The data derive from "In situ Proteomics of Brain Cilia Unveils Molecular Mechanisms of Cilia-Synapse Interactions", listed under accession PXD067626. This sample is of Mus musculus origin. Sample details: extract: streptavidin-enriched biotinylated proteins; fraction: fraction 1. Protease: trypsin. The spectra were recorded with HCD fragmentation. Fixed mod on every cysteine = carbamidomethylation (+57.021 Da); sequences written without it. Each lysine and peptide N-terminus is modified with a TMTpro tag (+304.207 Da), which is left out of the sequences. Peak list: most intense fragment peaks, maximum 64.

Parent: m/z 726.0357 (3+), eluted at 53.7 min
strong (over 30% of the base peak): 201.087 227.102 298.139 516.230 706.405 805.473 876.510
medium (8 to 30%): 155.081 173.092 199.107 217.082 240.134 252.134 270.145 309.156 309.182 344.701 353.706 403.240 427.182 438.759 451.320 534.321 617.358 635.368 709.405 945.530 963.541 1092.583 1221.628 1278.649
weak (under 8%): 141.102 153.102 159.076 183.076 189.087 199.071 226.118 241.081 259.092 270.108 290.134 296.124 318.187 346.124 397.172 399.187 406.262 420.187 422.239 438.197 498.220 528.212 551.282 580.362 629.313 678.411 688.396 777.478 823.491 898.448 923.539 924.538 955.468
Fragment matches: 290.13: y3 +AEA | 516.23: y5 +PE | 629.31: y6 +L | 898.45: y9 +PAT | 955.47: y10 +G | 406.26: b1 +T | 534.32: b2 +Q | 635.37: b3 +T | 706.41: b4 +A | 805.47: b5 +V | 876.51: b6 +A | 963.54: b7 +S | 1092.58: b8 +E | 1221.63: b9 +E | 1278.65: b10 +G | 201.09: y2-H2O | 498.22: y5-H2O | 617.36: b3-H2O | 688.40: b4-H2O | 945.53: b7-H2O | 678.41: a4 | 777.48: a5 | 155.08: internal-GP | 159.08: internal-AS | 173.09: internal-TA | 189.09: internal-SE-CO | 199.07: internal-SE-H2O | 199.11: internal-PE-CO | 217.08: internal-SE | 226.12: internal-GPA | 227.10: internal-PE | 241.08: internal-EE-H2O | 252.13: internal-PAT-H2O | 259.09: internal-EE | 270.15: internal-PAT | 298.14: internal-PEA | 346.12: internal-SEE | 427.18: internal-PEAE
Suggested sequence: TQTAVASEEGPATLPEAEA (99%)
Modified residues: only the fixed ones
Molecular formula: C86[13C]7H151N21[15N]2O36
Error: -0.7 ppm
Share of listed intensity explained: 76%
Backbone bonds with an ion: 13 of 18
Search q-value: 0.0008
Source protein: Spectrin beta chain (Sptbn2, Q68FG2)
Residues: 1084-1102
Taxon: Mus musculus